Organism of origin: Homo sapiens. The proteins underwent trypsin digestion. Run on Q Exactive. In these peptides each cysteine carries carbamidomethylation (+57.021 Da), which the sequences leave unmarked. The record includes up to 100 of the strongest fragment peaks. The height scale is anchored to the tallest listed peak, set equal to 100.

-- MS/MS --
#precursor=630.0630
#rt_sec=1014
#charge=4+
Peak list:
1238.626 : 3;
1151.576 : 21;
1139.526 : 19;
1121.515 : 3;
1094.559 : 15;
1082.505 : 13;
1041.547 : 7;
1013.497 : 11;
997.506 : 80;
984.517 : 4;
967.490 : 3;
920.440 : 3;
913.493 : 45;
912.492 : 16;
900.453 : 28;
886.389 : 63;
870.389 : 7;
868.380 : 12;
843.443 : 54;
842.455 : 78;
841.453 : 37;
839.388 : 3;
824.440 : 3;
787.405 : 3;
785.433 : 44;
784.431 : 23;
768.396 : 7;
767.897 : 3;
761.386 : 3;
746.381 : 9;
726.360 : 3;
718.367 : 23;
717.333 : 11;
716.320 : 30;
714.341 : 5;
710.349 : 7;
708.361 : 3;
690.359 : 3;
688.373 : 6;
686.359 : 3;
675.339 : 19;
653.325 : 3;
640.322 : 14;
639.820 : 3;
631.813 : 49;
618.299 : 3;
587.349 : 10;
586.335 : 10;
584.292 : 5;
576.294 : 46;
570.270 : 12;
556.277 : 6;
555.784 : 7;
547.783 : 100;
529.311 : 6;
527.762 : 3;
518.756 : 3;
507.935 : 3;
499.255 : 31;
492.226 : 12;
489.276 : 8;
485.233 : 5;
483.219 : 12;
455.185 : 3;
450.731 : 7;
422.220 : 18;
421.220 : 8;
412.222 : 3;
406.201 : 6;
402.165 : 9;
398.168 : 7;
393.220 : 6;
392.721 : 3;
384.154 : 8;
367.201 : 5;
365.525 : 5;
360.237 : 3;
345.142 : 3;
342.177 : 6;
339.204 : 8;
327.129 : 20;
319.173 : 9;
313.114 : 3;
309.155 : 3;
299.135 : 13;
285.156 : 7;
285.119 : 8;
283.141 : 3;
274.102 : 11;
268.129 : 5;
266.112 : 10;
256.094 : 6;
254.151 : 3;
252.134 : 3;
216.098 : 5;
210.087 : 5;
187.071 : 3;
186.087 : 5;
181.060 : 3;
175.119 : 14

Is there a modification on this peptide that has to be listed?
Yes. To report: oxidation on P9.

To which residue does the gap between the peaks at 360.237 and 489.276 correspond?
Gap 129.039: glutamate (E), residue mass 129.043.

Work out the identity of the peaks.
y1 at 175.119, y3 at 360.237, y4 at 489.276, y6 at 675.339, y7 at 746.381, y8 at 843.443, y8^2 at 422.220, y9 at 900.453, y9^2 at 450.731, y10 at 997.506, y10^2 at 499.255, y11 at 1094.559, y11^2 at 547.783, y11^3 at 365.525, y12 at 1151.576, y12^2 at 576.294, y13^2 at 640.322, y15^2 at 718.367, y16^2 at 767.897, b3 at 274.102, b5 at 402.165, b8 at 716.320, b10 at 886.389, b11^2 at 492.226, b12 at 1082.505, b13 at 1139.526, b13^2 at 570.270, y13-NH3^2 at 631.813, b3-H2O at 256.094, b4-H2O at 313.114, b5-H2O at 384.154, b10-H2O at 868.380, b11-H2O^2 at 483.219, b13-H2O at 1121.515, internal QG at 186.087, internal GE at 187.071, internal GPP at 252.134, internal GPV at 254.151, internal P[+15.9949]GP at 268.129, internal QGP at 283.141, internal GVQ at 285.156, internal GPPG at 309.155, internal GVQG at 342.177, internal DTGA at 345.142

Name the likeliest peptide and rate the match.
- GDTGAKGEP[+15.9949]GPVGVQGPPGPAGEEGKR	fairly high, 90%